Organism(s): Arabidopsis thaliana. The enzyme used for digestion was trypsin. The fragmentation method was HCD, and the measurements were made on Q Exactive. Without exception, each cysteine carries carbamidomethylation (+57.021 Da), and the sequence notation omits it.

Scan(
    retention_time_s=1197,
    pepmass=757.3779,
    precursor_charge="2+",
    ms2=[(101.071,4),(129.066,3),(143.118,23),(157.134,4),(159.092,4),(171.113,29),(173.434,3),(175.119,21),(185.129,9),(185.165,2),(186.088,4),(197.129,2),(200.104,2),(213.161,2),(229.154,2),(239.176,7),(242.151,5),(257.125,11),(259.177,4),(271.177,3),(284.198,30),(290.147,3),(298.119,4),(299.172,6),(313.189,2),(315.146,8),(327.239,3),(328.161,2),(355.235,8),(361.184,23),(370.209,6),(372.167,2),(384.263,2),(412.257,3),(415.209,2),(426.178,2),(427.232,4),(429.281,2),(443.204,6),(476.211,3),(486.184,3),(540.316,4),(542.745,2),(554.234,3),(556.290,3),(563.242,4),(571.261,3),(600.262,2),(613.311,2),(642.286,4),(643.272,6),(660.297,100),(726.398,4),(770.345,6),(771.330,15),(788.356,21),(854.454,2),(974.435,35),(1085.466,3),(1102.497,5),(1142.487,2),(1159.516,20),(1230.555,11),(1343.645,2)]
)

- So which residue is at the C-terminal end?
  Arginine, written R.

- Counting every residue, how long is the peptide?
  Number of residues: 14.

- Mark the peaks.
  175.119 y1 +R, 290.147 y2 +D, 361.184 y3 +A, 476.211 y4 +D, 563.242 y5 +S, 660.297 y6 +P, 788.356 y7 +Q, 974.435 y8 +W, 1102.497 y9 +Q, 1159.516 y10 +G, 1230.555 y11 +A, 1343.645 y12 +I, 171.113 b2 +AV, 284.198 b3 +I, 355.235 b4 +A, 412.257 b5 +G, 540.316 b6 +Q, 726.398 b7 +W, 854.454 b8 +Q, 642.286 y6-H2O, 643.272 y6-NH3, 770.345 y7-H2O, 771.330 y7-NH3, 1085.466 y9-NH3, 542.745 y9-H2O^2+, 1142.487 y10-NH3, 571.261 y10-H2O^2+, 143.118 a2, 327.239 a4, 384.263 a5, 129.066 internal AG, 157.134 internal IA-CO, 185.129 internal IA, 185.165 internal VI-CO, 186.088 internal GQ, 213.161 internal VI, 242.151 internal IAG, 257.125 internal AGQ, 315.146 internal QW, 370.209 internal IAGQ, 372.167 internal GQW, 443.204 internal QWQ, 486.184 internal PSDAD, 101.071 imm(Q), 159.092 imm(W)

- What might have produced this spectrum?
  AVIAGQWQPSDADR - almost certain

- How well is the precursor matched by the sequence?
  By calculation the m/z is 757.3733, which means an error of +6.0 ppm.

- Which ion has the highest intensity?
  The signal at m/z 660.297 corresponds to y6, namely the last 6 residues (PSDADR), charge 1+.

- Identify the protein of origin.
  Basic endochitinase B (CHI-B, P19171), residues 254 to 267 (shared; other genes: 2).

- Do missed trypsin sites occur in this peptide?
  No missed sites.